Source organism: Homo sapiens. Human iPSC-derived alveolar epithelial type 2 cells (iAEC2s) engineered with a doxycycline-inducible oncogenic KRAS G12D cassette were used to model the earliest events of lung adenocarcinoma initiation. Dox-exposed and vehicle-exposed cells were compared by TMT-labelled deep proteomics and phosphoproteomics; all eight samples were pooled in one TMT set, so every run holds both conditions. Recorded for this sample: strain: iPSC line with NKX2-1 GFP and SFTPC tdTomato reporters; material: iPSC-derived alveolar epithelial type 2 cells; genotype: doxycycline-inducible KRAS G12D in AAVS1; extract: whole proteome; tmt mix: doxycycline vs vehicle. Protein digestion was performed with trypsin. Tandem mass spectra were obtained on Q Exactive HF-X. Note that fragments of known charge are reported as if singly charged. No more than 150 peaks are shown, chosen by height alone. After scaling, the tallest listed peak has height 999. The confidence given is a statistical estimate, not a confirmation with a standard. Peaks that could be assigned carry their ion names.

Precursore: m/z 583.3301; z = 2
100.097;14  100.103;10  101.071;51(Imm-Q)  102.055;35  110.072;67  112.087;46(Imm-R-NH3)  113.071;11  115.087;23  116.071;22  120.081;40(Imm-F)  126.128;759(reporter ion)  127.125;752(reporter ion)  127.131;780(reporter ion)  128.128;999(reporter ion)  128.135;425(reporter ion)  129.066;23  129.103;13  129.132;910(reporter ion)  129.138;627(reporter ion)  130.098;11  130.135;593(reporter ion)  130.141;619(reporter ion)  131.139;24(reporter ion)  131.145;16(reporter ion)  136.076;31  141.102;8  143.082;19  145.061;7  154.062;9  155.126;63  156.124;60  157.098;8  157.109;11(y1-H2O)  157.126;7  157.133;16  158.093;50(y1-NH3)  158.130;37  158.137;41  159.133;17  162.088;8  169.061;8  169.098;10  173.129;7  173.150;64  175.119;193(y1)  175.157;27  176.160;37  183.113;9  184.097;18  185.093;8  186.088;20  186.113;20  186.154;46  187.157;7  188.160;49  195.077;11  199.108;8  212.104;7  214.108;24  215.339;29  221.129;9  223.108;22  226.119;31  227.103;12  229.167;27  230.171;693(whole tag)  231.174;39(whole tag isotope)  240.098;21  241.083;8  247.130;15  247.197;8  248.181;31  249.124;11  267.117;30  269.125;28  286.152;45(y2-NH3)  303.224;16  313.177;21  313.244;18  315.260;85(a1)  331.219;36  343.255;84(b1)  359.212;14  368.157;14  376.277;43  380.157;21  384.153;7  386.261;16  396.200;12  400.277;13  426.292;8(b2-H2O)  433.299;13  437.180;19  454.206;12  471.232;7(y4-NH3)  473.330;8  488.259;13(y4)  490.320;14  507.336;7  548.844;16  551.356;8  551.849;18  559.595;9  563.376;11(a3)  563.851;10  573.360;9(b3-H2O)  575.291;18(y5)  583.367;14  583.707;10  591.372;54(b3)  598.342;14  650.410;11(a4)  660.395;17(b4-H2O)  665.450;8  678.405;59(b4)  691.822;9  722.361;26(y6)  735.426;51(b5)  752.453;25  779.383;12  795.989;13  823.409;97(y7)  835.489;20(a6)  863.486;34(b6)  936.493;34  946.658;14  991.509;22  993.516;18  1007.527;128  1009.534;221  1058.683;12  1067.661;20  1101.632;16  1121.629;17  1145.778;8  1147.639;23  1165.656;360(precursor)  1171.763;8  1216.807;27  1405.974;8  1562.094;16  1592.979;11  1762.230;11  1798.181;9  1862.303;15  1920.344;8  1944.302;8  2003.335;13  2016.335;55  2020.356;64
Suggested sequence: (tmt)-ITFSGQQR
Certainty: confident, 99%
Mods: a TMT 6/10/11-plex tag on the N-terminus | Formula: C48[13C]4H85N14[15N]O15 | Error: +0.2 ppm | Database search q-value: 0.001